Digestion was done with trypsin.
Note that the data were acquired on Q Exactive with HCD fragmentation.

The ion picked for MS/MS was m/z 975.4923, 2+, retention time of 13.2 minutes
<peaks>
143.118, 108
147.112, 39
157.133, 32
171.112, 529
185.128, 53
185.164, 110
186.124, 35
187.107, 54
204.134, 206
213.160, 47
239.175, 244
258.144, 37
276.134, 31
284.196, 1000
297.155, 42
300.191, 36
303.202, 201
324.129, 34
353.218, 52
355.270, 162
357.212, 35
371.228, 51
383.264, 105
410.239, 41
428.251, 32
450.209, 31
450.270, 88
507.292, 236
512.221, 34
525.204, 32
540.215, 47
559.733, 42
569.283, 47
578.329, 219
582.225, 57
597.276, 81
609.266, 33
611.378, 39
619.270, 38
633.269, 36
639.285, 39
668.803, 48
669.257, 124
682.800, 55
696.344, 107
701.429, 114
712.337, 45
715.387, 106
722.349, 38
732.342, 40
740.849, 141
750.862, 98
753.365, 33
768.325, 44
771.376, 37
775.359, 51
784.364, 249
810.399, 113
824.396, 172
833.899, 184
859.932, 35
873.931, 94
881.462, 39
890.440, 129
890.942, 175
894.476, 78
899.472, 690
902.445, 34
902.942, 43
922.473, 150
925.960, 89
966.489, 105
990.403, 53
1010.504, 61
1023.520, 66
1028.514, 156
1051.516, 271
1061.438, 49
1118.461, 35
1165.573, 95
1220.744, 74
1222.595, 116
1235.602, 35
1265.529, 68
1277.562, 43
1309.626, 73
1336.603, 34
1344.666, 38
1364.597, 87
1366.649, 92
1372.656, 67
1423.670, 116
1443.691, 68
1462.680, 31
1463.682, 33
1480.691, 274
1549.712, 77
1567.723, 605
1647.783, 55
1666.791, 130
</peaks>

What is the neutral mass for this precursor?
1948.970 Da, where the mass equals 2 times (m/z − 1.00728).

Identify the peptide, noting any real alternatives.
VALVSGGGSGHEPSHAGFVGK (confident)

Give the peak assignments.
- 143.118: a2
- 147.112: y1
- 157.133: int AL-CO
- 171.112: b2
- 185.128: int AL
- 185.164: int LV-CO
- 186.124: y2-H2O
- 187.107: y2-NH3
- 204.134: y2
- 213.160: int LV
- 276.134: int AGF
- 284.196: b3
- 300.191: int LVS
- 303.202: y3
- 324.129: int GHE
- 355.270: a4
- 357.212: int LVSG
- 371.228: int ALVS
- 383.264: b4
- 450.209: int PSHAG
- 450.270: y4
- 507.292: y5
- 578.329: y6
- 597.276: int PSHAGF
- 712.337: y15 2+
- 715.387: y7
- 722.349: b16 2+
- 732.342: y16-NH3 2+
- 740.849: y16 2+
- 750.862: b17 2+
- 775.359: y17-H2O 2+
- 784.364: y17 2+
- 824.396: b18 2+
- 833.899: y18 2+
- 873.931: b19 2+
- 881.462: y9-H2O
- 890.440: y19 2+
- 890.942: y19 2+ isotope
- 894.476: a11
- 899.472: y9
- 902.445: b20 2+
- 902.942: b20 2+ isotope
- 922.473: b11
- 925.960: y20 2+
- 966.489: precursor-H2O 2+
- 1010.504: y10-H2O
- 1023.520: a12
- 1028.514: y10
- 1051.516: b12
- 1165.573: y11
- 1222.595: y12
- 1235.602: b14
- 1309.626: y13
- 1344.666: a15
- 1366.649: y14
- 1372.656: b15
- 1423.670: y15
- 1443.691: b16
- 1462.680: y16-H2O
- 1463.682: y16-H2O isotope
- 1480.691: y16
- 1549.712: y17-H2O
- 1567.723: y17
- 1647.783: b18
- 1666.791: y18

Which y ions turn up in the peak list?
y1, y2, y3, y4, y5, y6, y7, y9, y10, y11, y12, y13, y14, y15, y16, y17, y18, y19 and y20.